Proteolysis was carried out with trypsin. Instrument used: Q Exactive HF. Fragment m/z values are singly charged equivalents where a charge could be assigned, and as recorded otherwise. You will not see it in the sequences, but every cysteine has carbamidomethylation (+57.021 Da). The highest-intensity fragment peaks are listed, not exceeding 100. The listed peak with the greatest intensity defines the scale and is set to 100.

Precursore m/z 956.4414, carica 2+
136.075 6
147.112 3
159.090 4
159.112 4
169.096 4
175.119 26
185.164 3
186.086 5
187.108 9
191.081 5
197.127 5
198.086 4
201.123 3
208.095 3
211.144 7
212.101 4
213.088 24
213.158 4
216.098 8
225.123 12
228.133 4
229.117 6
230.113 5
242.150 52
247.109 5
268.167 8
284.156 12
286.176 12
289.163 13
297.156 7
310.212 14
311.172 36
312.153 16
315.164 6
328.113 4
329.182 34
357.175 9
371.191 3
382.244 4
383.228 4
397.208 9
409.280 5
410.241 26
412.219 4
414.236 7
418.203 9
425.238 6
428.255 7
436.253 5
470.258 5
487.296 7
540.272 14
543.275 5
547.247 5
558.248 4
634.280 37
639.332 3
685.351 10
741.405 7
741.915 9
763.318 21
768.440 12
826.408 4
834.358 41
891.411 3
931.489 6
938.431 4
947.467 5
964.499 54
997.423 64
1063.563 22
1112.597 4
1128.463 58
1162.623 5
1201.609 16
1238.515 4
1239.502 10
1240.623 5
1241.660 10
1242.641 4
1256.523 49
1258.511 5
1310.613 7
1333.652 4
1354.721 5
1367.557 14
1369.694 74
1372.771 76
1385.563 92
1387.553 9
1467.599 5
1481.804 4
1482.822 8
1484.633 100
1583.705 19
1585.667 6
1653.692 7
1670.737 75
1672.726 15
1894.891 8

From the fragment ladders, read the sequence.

The precursor ion at m/z 956.4414 carries charge 2+, so its neutral mass is 1910.868 Da.

In the y series, reading runs from the C-terminus and begins at water plus a proton (19.018):
y1 175.119: +156.101 = R
y2 289.163: +114.044 = N
y3 418.203: +129.040 = E
y4 547.247: +129.044 = E
y5 634.280: +87.033 = S
y6 763.318: +129.038 = E
y7 834.358: +71.040 = A
y8 997.423: +163.065 = Y
y9 1128.463: +131.040 = M
y10 1256.523: +128.060 = Q
y11 1385.563: +129.040 = E
y12 1484.633: +99.070 = V
y13 1583.705: +99.072 = V
y14 1670.737: +87.032 = S
Last y ion to whole peptide (MH+): 241.14 = a gap that fits L/I + Q (order open)

b ions: N-terminus first, starting mass one proton (1.007):
b2 242.150: +241.143 = a gap that fits L/I + Q (order open)
b3 329.182: +87.032 = S
b4 428.255: +99.073 = V

Together the steps give <gap 241.143>SVVEQMYAESEENR, with each open stretch written as its mass.

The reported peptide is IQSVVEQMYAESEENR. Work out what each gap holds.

Gap 241.143 -> IQ (241.143)
The peptide's calculated mass is 1910.868 Da.

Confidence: 99%
Fragment matches: y12 (1484.633); y11 (1385.563); y14 (1670.737); y8 (997.423); y9 (1128.463); b2 (242.150); y10 (1256.523); y7 (834.358); y5 (634.280); b3-H2O (311.172); b3 (329.182); y1 (175.119); b4-H2O (410.241); y6 (763.318); y13 (1583.705); b3-NH3 (312.153); y11-H2O (1367.557); y2 (289.163); SVV internal (286.176); b2-NH3 (225.123); y10-NH3 (1239.502); VEQ internal (357.175); y3 (418.203); SV internal (187.108); QS internal (216.098); SVV-H2O internal (268.167); QSVV internal (414.236); QSV-H2O internal (297.156); b4 (428.255); immonium Y (136.075); QSV internal (315.164); VE internal (229.117); y4 (547.247); y12-NH3 (1467.599); QS-H2O internal (198.086); SV-H2O internal (169.096); y10-H2O (1238.515); SV-CO internal (159.112); b6-NH3 (639.332); VE-CO internal (201.123)